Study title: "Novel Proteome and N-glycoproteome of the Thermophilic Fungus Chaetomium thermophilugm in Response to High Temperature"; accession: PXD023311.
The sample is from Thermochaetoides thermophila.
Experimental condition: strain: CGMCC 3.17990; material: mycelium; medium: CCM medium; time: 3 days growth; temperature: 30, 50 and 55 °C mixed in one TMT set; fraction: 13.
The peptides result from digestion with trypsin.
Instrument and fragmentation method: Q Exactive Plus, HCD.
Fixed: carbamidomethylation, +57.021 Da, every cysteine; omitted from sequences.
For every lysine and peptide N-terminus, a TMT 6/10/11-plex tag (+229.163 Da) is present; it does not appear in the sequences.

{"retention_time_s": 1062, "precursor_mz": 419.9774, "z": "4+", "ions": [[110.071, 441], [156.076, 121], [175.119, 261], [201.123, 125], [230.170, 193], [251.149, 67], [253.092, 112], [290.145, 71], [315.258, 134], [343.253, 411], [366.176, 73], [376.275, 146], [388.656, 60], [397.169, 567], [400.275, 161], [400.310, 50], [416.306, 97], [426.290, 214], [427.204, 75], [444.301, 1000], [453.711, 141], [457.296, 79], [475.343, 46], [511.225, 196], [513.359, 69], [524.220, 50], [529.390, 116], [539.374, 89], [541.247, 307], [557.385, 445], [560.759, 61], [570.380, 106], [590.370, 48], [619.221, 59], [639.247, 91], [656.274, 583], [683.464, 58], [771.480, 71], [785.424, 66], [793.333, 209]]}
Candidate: LTLVDLHDNHDR
Confidence: 99%
Alternative assignments: none
Modified residues: only the fixed ones; Calculated monoisotopic mass: 1675.8845 Da; Precursor error: -2.4 ppm; Bond coverage: 11 of 11; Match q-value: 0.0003; Protein match: Phosphotransferase (CTHT_0057190, G0SCG9); Protein positions: 316-327; Species: Chaetomium thermophilum; Measured neutral mass: 1675.880 Da; Residues whose order the peaks leave open: none
Matched peaks: {"y1 +R": 175.119, "y2 +D": 290.145, "y3 +H": 427.204, "y4 +N": 541.247, "y5 +D": 656.274, "y6 +H": 793.333, "y6^2+": 397.169, "y7^2+ +L": 453.711, "y8^2+ +D": 511.225, "y9^2+ +V": 560.759, "b1 +L": 343.253, "b2 +T": 444.301, "b3 +L": 557.385, "b5 +VD": 771.480, "y4-NH3": 524.220, "y5-NH3": 639.247, "y6-NH3^2+": 388.656, "b2-H2O": 426.290, "b3-H2O": 539.374, "a1": 315.258, "a2": 416.306, "a3": 529.390, "internal LH": 251.149, "internal HD": 253.092, "internal DLH": 366.176, "immonium H": 110.071, "whole tag": 230.170}